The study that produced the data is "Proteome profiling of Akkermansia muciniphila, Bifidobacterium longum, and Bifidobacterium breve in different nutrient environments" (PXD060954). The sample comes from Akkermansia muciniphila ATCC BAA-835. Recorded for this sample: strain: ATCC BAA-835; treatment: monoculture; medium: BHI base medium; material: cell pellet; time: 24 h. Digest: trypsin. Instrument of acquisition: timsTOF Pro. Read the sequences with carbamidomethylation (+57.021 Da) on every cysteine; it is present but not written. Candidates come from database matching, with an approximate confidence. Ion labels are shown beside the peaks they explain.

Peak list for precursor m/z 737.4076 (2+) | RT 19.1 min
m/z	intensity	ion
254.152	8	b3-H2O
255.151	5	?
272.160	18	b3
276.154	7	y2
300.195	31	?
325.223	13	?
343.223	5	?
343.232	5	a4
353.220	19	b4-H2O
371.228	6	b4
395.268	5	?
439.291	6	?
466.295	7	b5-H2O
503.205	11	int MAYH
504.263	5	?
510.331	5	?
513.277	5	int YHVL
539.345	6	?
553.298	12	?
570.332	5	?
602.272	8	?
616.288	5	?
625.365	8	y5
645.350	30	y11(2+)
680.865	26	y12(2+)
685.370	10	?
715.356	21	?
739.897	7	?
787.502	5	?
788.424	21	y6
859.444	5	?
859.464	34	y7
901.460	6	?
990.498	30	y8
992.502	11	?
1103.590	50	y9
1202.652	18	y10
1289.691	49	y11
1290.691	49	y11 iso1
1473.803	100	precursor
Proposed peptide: LASVIMAYHVLEK
Confidence in the match: near certain
Close rivals: none in contention
Modified residues: none
Molecular formula: C68H112N16O18S
Monoisotopic mass: 1472.8061 Da
Intensity explained: 74%
Residues whose order the peaks leave open: H9-L11, E12-K13